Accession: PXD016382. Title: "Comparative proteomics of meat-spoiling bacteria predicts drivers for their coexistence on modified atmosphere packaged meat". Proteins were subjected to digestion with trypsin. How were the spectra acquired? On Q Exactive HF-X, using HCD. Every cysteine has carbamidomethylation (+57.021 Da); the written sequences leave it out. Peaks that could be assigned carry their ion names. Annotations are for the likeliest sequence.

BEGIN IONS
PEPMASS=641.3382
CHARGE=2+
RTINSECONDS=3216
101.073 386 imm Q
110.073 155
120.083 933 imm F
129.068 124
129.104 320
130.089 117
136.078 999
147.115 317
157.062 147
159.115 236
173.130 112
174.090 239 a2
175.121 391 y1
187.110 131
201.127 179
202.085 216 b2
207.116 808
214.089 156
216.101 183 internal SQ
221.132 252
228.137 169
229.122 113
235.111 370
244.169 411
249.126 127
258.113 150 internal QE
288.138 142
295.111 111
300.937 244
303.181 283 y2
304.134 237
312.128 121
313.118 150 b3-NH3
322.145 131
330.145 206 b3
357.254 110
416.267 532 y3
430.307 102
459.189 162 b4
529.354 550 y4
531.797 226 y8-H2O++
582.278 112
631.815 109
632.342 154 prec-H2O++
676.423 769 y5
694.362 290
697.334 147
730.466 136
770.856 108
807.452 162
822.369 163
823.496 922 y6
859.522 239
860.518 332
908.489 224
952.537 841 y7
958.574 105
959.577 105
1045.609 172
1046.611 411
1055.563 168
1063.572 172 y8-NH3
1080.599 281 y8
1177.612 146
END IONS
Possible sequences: {"NSQEFFLLQR": "90%"}
Molecular formula: C58H88N16O17
Cleavages seen: 8 of 9